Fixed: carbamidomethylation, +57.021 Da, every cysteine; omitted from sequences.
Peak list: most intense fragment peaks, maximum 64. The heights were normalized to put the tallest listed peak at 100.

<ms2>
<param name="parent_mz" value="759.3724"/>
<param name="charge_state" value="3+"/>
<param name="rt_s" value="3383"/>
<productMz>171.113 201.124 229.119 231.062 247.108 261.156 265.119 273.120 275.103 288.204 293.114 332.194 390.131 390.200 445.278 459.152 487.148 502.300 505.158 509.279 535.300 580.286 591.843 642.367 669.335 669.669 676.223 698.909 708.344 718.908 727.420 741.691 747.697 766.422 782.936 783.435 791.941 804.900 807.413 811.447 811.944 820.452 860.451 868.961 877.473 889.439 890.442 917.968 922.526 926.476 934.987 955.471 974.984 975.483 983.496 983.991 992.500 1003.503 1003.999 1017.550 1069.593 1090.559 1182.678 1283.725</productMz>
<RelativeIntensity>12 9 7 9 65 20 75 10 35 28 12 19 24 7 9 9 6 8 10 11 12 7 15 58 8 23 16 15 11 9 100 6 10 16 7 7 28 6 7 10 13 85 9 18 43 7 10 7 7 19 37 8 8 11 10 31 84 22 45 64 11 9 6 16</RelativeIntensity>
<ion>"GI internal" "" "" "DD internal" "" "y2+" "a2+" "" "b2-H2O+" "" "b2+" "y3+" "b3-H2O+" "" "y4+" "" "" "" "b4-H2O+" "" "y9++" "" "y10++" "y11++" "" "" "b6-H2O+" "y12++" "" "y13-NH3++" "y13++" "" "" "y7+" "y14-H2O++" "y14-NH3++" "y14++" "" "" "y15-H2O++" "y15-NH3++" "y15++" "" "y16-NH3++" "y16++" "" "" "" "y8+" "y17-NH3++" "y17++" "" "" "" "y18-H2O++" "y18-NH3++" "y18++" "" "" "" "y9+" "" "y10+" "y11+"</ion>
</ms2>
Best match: EYDDNGEGITLFRPSHLANK
Match confidence: 0.99
Modifications: none | Molecular formula: C99H150N28O34 | Calculated mass: 2275.0869 Da | Intensity explained: 67% | Observed mass: 2275.095 Da | Order not shown by the fragments: E1-Y2, P14-H16, N19-K20
Probable second peptide in the scan: DISGQPLVQGYGGAR (2+), giving b2+ 229.119, y6+ 580.286, y7+ 708.344, y8+ 807.413, y10+ 1017.550

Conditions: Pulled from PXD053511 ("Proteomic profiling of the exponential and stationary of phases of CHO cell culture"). Derived from Cricetulus griseus. Peptides were produced with trypsin as the protease. The spectra come from Orbitrap Eclipse, and fragmentation was by HCD.